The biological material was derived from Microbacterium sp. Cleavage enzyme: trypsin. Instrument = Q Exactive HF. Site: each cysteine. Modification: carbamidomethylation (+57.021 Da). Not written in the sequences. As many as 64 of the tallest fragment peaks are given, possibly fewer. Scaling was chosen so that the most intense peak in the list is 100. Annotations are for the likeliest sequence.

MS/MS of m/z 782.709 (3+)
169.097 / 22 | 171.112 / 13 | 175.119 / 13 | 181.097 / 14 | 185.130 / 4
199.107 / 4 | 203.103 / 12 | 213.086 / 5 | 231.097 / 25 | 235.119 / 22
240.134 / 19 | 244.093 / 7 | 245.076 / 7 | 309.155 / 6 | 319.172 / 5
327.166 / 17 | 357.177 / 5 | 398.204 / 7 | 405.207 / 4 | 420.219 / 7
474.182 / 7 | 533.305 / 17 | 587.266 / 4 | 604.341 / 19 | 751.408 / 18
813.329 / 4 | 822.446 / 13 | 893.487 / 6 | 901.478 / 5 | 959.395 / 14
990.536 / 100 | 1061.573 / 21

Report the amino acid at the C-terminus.
Arginine [R].

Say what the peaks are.
175.119  y1 +R
319.172  y3 +SG
420.219  y4 +T
533.305  y5 +L
604.341  y6 +A
751.408  y7 +F
822.446  y8 +A
893.487  y9 +A
990.536  y10 +P
1061.573  y11 +A
231.097  b2 +TE
474.182  b4 +DQ
587.266  b5 +L
959.395  b8 +DEQ
213.086  b2-18
813.329  b7-18
203.103  a2
169.097  internal AP
171.112  internal PT-28
181.097  internal PT-18
185.130  internal AL
199.107  internal PT
240.134  internal APA
244.093  internal DQ
245.076  internal ED
309.155  internal QPT-18
327.166  internal QPT
357.177  internal DQL
398.204  internal PTQA

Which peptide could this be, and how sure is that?
TEDQLDEQPTQAPAAFALTSGR
ID confidence: 0.99
Lower-ranked matches: none